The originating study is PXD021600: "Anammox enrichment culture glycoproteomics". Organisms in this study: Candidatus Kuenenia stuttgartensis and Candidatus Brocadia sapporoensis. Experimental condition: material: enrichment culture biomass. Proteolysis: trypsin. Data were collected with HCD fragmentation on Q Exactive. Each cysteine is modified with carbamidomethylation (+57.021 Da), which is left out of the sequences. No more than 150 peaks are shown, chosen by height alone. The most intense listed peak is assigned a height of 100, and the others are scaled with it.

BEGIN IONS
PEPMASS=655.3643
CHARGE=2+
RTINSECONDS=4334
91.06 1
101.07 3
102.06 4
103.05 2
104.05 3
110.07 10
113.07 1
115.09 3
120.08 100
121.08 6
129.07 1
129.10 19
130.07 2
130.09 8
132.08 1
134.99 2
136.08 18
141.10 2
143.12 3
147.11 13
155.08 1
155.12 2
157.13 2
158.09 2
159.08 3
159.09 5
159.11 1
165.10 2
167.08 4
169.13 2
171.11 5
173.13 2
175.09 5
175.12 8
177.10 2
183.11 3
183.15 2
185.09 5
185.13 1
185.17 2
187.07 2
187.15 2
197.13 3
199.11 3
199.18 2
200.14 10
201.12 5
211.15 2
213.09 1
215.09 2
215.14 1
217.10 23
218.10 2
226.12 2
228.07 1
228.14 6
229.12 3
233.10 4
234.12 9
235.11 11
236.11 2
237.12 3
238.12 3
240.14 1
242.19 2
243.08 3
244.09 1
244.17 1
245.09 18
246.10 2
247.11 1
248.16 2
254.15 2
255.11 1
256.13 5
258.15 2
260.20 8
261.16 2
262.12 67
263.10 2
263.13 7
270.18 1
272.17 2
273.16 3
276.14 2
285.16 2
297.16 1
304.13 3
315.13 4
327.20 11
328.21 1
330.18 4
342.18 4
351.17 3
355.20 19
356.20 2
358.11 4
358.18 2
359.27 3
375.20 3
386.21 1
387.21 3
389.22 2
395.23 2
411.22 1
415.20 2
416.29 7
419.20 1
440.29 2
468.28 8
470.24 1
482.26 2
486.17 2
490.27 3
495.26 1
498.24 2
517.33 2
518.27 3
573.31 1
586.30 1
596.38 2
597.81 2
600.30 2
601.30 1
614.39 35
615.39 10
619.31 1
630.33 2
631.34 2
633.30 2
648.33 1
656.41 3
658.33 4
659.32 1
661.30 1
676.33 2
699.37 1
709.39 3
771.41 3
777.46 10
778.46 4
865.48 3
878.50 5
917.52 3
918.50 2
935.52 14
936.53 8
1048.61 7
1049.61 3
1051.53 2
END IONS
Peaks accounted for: 147.11 y1+, 260.20 y2+, 359.27 y3+, 416.29 y4+, 517.33 y5+, 614.39 y6+, 777.46 y7+, 878.50 y8+, 935.52 y9+, 1048.61 y10+, 262.12 b2+, 375.20 b3+, 129.10 y1-H2O+, 130.09 y1-NH3+, 242.19 y2-H2O+, 596.38 y6-H2O+, 917.52 y9-H2O+, 918.50 y9-NH3+, 245.09 b2-NH3+, 358.18 b3-NH3+, 415.20 b4-NH3+, 234.12 a2+, 143.12 internal-LG-CO, 159.08 internal-GT, 171.11 internal-LG, 199.11 internal-PT, 200.14 internal-NL-CO, 228.14 internal-NL, 238.12 internal-PTG-H2O, 240.14 internal-TGV-H2O, 256.13 internal-PTG, 258.15 internal-TGV, 270.18 internal-GVI, 285.16 internal-NLG, 355.20 internal-PTGV, 419.20 internal-GTYP, 468.28 internal-PTGVI, 120.08 Imm-F, 136.08 Imm-Y, 121.08 Imm-F M+1, 246.10 b2-NH3+ M+1, 263.13 b2+ M+1, 356.20 internal-PTGV M+1, 615.39 y6+ M+1, 778.46 y7+ M+1, 936.53 y9+ M+1, 1049.61 y10+ M+1
Peptide candidates:
1. FNLGTYPTGVIK [0.99]
Theoretical neutral mass: 1308.7078 Da; Explained intensity: 63%; Backbone bonds with an ion: 10 of 11; Termini: one end was not made by the enzyme; Residues the ladder does not order: F1-N2